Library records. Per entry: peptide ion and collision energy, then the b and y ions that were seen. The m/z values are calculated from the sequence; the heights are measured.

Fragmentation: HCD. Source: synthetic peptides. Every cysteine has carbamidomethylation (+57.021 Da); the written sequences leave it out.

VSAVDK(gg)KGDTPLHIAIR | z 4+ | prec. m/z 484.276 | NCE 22
    187.108(10) = b2
    258.145(1) = b3
    305.195(2) = y5^2+
    359.240(2) = y3
    410.264(2) = y7^2+
    460.787(9) = y8^2+
    472.240(2) = b5
    472.324(3) = y4
    488.288(13) = y12^3+
    526.630(8) = y13^3+
    546.812(2) = y10^2+
    559.653(14) = y14^3+
    583.332(70) = y15^3+
    609.383(2) = y5
    610.859(1) = y11^2+
    612.343(100) = y16^3+
    789.442(1) = y13^2+

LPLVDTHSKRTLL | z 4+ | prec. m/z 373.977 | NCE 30
    132.102(100) = y1
    211.144(26) = b2
    245.186(11) = y2
    319.194(11) = y8^3+
    359.235(5) = y6^2+
    416.907(8) = b11^3+
    427.764(17) = y7^2+
    460.605(11) = y12^3+
    478.288(30) = y8^2+
    502.335(4) = y4
    535.801(30) = y9^2+
    585.336(53) = y10^2+
    630.430(9) = y5
    639.371(5) = b6
    641.878(29) = y11^2+
    717.462(33) = y6
    854.521(8) = y7
    1070.595(7) = y9

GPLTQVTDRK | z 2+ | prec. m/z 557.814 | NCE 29
    147.113(10) = y1
    155.081(67) = b2
    268.166(27) = b3
    303.214(25) = y2
    369.213(20) = b4
    418.241(6) = y3
    424.235(25) = y7^2+
    480.777(8) = y8^2+
    497.272(6) = b5
    519.289(45) = y4
    529.304(20) = y9^2+
    596.340(6) = b6
    618.357(55) = y5
    746.416(65) = y6
    812.415(8) = b8
    847.463(100) = y7
    960.547(31) = y8

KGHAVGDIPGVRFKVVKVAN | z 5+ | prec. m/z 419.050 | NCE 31
    133.061(61) = y1
    162.095(7) = b3^2+
    186.124(4) = b2
    197.614(6) = b4^2+
    204.098(12) = y2
    247.148(10) = b5^2+
    265.668(3) = y5^2+
    275.658(6) = b6^2+
    303.166(9) = y3
    315.203(5) = y6^2+
    323.183(43) = b3
    333.172(100) = b7^2+
    379.250(8) = y7^2+
    389.714(15) = b8^2+
    394.220(48) = b4
    431.261(42) = y4
    438.607(96) = y12^3+
    493.288(5) = b5
    530.330(42) = y5
    530.835(3) = y9^2+
    533.651(2) = y15^3+
    550.310(5) = b6
    554.326(2) = b16^3+
    580.369(6) = y10^2+
    608.880(37) = y11^2+
    629.398(7) = y6
    657.406(90) = y12^2+
    665.337(51) = b7
    713.948(3) = y13^2+
    731.917(2) = b14^2+
    757.493(3) = y7
    778.421(8) = b8
    799.972(4) = y15^2+

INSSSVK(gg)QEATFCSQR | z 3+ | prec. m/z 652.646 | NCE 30
    175.119(17) = y1
    228.134(60) = b2
    303.178(6) = y2
    315.166(15) = b3
    349.158(12) = y5^2+
    390.210(31) = y3
    544.273(5) = b9^2+
    550.240(69) = y4
    684.820(42) = y10^2+
    697.309(71) = y5
    734.354(12) = y11^2+
    777.870(19) = y12^2+
    798.356(100) = y6
    821.386(13) = y13^2+
    827.380(6) = b14^2+
    830.437(6) = b7
    864.902(65) = y14^2+
    869.393(75) = y7
    921.924(37) = y15^2+
    998.436(58) = y8
    1126.495(57) = y9
    1368.632(12) = y10

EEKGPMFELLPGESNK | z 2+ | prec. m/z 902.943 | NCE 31
    147.113(12) = y1
    259.092(3) = b2
    261.156(7) = y2
    348.188(12) = y3
    387.187(2) = b3
    444.209(11) = b4
    534.252(6) = y5
    631.305(100) = y6
    744.389(16) = y7
    773.900(26) = y14^2+
    819.371(3) = b7
    838.422(3) = y15^2+
    857.473(9) = y8
    948.413(2) = b8
    986.515(10) = y9
    1061.497(5) = b9
    1133.584(8) = y10
    1174.581(13) = b10
    1361.677(10) = y12
    1418.698(17) = y13
    1544.730(4) = b14

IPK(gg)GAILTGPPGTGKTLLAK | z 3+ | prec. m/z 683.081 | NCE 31
    147.113(15) = y1
    211.144(4) = b2
    218.150(11) = y2
    331.234(4) = y3
    404.258(1) = b7^2+
    444.318(2) = y4
    453.282(15) = b3
    454.782(3) = b8^2+
    483.293(8) = b9^2+
    493.306(15) = y10^2+
    510.303(2) = b4
    531.819(4) = b10^2+
    541.832(100) = y11^2+
    545.366(4) = y5
    570.343(34) = y12^2+
    581.341(19) = b5
    620.867(14) = y13^2+
    677.409(12) = y14^2+
    694.425(37) = b6
    730.482(9) = y7
    733.951(2) = y15^2+
    769.469(4) = y16^2+
    797.980(6) = y17^2+
    802.462(2) = b16^2+
    807.509(19) = b7
    831.530(6) = y8
    859.004(3) = b17^2+
    888.551(17) = y9
    908.556(14) = b8
    919.049(8) = y18^2+
    965.578(48) = b9
    967.575(18) = y19^2+
    985.604(81) = y10
    1082.657(15) = y11
    1139.678(11) = y12
    1240.726(6) = y13

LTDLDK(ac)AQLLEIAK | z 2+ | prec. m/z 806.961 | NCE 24
    147.113(14) = y1
    215.139(24) = b2
    218.150(41) = y2
    330.166(49) = b3
    331.234(33) = y3
    443.250(16) = b4
    460.277(52) = y4
    528.327(4) = y9^2+
    558.277(25) = b5
    573.361(30) = y5
    577.327(1) = b10^2+
    585.840(9) = y10^2+
    642.382(16) = y11^2+
    686.445(30) = y6
    699.896(23) = y12^2+
    728.383(23) = b6
    750.419(19) = y13^2+
    799.420(19) = b7
    814.503(60) = y7
    885.540(100) = y8
    927.478(15) = b8
    1040.562(19) = b9
    1055.646(49) = y9
    1153.646(17) = b10
    1170.673(90) = y10
    1282.689(19) = b11
    1283.757(26) = y11
    1395.773(10) = b12
    1398.784(38) = y12
    1466.810(5) = b13
    1499.832(4) = y13

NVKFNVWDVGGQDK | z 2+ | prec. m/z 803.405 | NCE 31
    147.113(7) = y1
    214.119(6) = b2
    262.140(7) = y2
    342.214(24) = b3
    447.220(12) = y4
    489.282(17) = b4
    504.241(53) = y5
    603.310(49) = y6
    696.849(6) = y12^2+
    702.393(16) = b6
    718.337(39) = y7
    746.383(10) = y13^2+
    888.473(5) = b7
    904.416(74) = y8
    1003.500(35) = b8
    1102.568(3) = b9
    1117.527(44) = y10
    1159.589(3) = b10
    1264.596(100) = y11

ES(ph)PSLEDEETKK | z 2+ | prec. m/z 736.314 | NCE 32
    147.113(19) = y1
    275.208(18) = y2
    297.048(10) = b2
    376.255(24) = y3
    496.251(12) = y8^2+
    505.298(14) = y4
    539.767(3) = y9^2+
    588.293(77) = y10^2+
    634.341(29) = y5
    671.792(1) = y11^2+
    749.368(57) = y6
    878.410(100) = y7
    991.494(51) = y8
    1078.526(51) = y9
    1175.579(19) = y10

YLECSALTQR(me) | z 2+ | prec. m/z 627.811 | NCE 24
    189.135(6) = y1
    277.155(58) = b2
    317.193(8) = y2
    406.197(23) = b3
    418.241(31) = y3
    425.216(7) = y7^2+
    489.737(36) = y8^2+
    531.325(22) = y4
    546.279(13) = y9^2+
    566.228(8) = b4
    602.362(25) = y5
    653.260(2) = b5
    689.394(47) = y6
    724.297(6) = b6
    837.381(4) = b7
    849.425(61) = y7
    978.467(100) = y8
    1091.551(6) = y9